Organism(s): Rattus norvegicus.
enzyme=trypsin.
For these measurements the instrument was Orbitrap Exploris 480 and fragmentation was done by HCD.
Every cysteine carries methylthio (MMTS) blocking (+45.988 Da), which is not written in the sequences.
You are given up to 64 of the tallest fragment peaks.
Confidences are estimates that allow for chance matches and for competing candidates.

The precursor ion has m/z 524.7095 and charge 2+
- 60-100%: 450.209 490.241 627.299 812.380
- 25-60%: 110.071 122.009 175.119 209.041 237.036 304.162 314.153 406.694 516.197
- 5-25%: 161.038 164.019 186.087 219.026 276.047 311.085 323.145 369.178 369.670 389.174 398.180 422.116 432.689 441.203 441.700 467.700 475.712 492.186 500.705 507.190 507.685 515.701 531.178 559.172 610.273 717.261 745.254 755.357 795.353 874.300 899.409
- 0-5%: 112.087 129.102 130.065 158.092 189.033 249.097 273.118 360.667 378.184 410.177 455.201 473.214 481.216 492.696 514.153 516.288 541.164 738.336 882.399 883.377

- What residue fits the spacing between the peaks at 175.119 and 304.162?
  The gap is 129.043, which matches glutamate (E), residue mass 129.043.

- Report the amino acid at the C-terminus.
  The residue is arginine (R).

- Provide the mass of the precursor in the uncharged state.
  Take the m/z, subtract 1.00728, multiply what remains by 2, and you get 1047.404 Da.

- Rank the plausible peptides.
  CSGQHWER
Probability correct: 0.99

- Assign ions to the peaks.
  y1 175.12, y2 304.16, y3 490.24, y4 627.30, y4++ 314.15, y5 755.36, y5++ 378.18, y6 812.38, y6++ 406.69, y7 899.41, y7++ 450.21, b2 237.04, b4 422.12, b5 559.17, b6 745.25, b7 874.30, y1-NH3 158.09, y3-NH3 473.21, y4-NH3 610.27, y5-NH3 738.34, y5-H2O++ 369.18, y5-NH3++ 369.67, y6-NH3 795.35, y6-NH3++ 398.18, y7-H2O++ 441.20, y7-NH3++ 441.70, b2-H2O 219.03, b3-H2O 276.05, b5-H2O 541.16, a1 122.01, a2 209.04, a5 531.18, a6 717.26, precursor-H2O++ 515.70, precursor-NH3++ 516.20, int GQ 186.09, int SGQ 273.12, int GQH 323.15, int SGQH 410.18, Imm-H 110.07, Imm-R-NH3 112.09

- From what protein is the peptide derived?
  Stromal cell-derived factor 2-like 1 (Sdf2l1, D4A9Y0), residues 148 to 155.

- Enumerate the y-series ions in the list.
  y1, y2, y3, y4, y5, y6 and y7.

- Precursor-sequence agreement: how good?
  Calculated m/z: 524.7080; error: +2.8 ppm.